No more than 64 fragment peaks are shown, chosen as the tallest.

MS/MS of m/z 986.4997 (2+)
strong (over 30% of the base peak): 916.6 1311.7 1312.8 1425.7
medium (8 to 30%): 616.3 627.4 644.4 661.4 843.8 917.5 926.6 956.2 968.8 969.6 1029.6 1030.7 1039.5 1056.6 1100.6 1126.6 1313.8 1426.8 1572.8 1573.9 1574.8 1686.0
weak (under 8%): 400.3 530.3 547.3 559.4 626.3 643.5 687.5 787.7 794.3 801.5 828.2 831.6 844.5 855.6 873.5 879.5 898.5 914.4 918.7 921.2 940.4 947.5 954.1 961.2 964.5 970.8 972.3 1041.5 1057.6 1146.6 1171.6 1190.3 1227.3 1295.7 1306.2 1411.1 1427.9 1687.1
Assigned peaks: y5 559.4 | y6 +Q 687.5 | y7 +N 801.5 | y8 +D 916.6 | y9 +I 1029.6 | y10 +A 1100.6 | y12 +PN 1311.7 | y13 +N 1425.7 | y14 +F 1572.8 | y15 +I 1686.0 | y15++ 843.8 | b4 400.3 | b5 +F 547.3 | b6 +N 661.4 | b10 1056.6 | b11 +D 1171.6 | y8-H2O 898.5 | b5-NH3 530.3 | b6-H2O 643.5 | b6-NH3 644.4 | b10-NH3 1039.5 | y8 13C 917.5 | y9 13C 1030.7 | b10 13C 1057.6 | y12 13C 1312.8 | y13 13C 1426.8 | y14 13C 1573.9 | y15 13C 1687.1
Proposed peptides:
1. NTAIFNPNAIDNQGDVLR [99%]
Mods: none; Chemical formula: C84H134N26O29; Precursor mass error: +1.9 ppm; Intensity explained: 66%; Bonds covered: 10 of 17; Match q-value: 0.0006; Protein: Proline iminopeptidase (PIP), S33 family (CD630_19970, Q187V8); Position in protein: 242-259; Species: Clostridioides difficile; Observed mass: 1970.985 Da; Residues the ladder does not order: N1-A3, P7-N8, G14-R18

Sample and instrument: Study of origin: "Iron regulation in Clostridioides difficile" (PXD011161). Organism(s): Clostridioides difficile 050-P50-2011. Cells lysed by sonication in urea/thiourea/CHAPS buffer, acetone precipitation, SDS-PAGE with lanes cut into 10 slices, in-gel trypsin digestion; nanoLC (self-packed C18, 80 min acetic acid/acetonitrile gradient) on an Orbitrap Elite. Conditions of this sample: material: cells (cytoplasmic proteome); genotype: wild type; treatment: low iron; dose: 0.2 µM iron; time: exponential growth phase; medium: Clostridium difficile minimal medium (CDMM). Enzyme: trypsin. Fragmentation: CID; instrument: LTQ Orbitrap Elite. Fragments were measured at unit resolution, so match them within 0.5 m/z.